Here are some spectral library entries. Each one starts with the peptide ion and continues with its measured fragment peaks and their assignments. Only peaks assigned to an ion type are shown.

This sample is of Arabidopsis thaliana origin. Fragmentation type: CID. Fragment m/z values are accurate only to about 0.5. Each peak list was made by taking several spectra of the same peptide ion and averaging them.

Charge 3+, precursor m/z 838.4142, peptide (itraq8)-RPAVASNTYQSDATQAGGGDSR
262.3 234 y2
461.4 141 b1
491.3 121 y5
548.3 351 y6
551.3 183 b8++
619.2 499 y7
633.1 226 b9++
696.8 564 b10++
731.7 152 b11-H2O++
740.6 197 b11++
747.5 199 y8
797.9 722 b12++
824.7 144 b13-H2O++
884.1 253 b14++
919.5 328 y10
920.5 148 y10 M+1
939.0 120 b15-H2O++
948.0 346 b15++
983.8 675 b16++
1012.0 143 b17++
1034.5 179 y11
1121.6 391 y12
1122.5 245 y12 M+1
1126.9 999 b20++
1249.6 141 y13
1264.8 133 b9
ID confidence: near certain, 99%